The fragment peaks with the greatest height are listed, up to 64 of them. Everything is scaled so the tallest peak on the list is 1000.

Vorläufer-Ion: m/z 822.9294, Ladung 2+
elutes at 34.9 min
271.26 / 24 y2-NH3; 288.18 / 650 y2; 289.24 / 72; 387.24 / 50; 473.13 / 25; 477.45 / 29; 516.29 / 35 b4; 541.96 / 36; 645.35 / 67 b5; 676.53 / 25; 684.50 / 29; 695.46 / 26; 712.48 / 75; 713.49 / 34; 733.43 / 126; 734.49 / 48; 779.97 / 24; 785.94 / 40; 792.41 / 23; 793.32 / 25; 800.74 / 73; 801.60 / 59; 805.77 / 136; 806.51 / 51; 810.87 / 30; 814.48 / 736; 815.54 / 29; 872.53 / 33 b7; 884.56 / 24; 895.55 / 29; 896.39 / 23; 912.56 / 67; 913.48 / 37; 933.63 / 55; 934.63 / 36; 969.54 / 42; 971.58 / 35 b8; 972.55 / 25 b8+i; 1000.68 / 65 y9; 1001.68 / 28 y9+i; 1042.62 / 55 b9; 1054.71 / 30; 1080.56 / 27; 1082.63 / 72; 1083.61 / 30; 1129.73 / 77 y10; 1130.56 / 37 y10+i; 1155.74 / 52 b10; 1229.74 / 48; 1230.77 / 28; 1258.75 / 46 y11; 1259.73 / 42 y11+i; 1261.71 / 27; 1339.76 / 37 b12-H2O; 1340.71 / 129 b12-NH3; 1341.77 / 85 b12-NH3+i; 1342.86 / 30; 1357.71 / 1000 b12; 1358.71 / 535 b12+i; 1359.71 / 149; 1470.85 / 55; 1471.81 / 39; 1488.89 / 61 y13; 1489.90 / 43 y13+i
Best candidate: RTEEELNVALSDIR
Assignment confidence: very strong, 99%
Calculated monoisotopic mass: 1643.8479 Da
Precursor error: -2.2 ppm
Bonds covered: 9 of 13
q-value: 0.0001
Protein match: Treble clef zinc finger domain-containing protein (Tb10.61.3110, Q388L7)
Species: Trypanosoma brucei
Measured neutral mass: 1643.844 Da

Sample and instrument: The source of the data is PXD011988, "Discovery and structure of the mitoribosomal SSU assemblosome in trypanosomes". The sample was obtained from Trypanosoma brucei brucei TREU927. The sample: strain: TREU927; material: affinity-purified mitoribosomal small subunit assembly intermediate. Proteolysis was carried out with trypsin. Spectra were acquired on LTQ Orbitrap Elite. Fragment m/z values are accurate only to about 0.5.